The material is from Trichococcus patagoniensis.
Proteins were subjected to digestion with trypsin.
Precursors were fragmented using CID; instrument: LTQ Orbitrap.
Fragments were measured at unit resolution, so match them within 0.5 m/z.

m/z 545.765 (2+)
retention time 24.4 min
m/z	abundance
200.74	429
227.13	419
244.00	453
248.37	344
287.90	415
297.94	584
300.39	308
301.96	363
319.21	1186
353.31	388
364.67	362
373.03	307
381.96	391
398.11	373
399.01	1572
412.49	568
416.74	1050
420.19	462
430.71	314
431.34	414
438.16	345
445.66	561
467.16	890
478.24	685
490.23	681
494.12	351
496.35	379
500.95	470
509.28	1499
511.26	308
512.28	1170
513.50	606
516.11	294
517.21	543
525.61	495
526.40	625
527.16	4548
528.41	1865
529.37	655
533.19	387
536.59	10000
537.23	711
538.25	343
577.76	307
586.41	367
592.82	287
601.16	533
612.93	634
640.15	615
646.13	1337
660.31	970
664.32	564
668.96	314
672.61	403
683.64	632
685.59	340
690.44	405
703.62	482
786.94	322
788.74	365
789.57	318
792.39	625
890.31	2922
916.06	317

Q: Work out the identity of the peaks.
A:
ion	m/z
y3 +WER	490.23
y5 +LG	660.31
y7 +TE	890.31
b3 +AET	301.96
b6 +ELG	601.16
prec-H2O^2	536.59

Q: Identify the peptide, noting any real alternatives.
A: AETELGWER, probability 98%

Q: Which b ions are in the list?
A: b3 and b6.

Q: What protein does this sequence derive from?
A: GDP-mannose 4,6-dehydratase (gmd, A0A2T5IQ36), residues 315 to 323.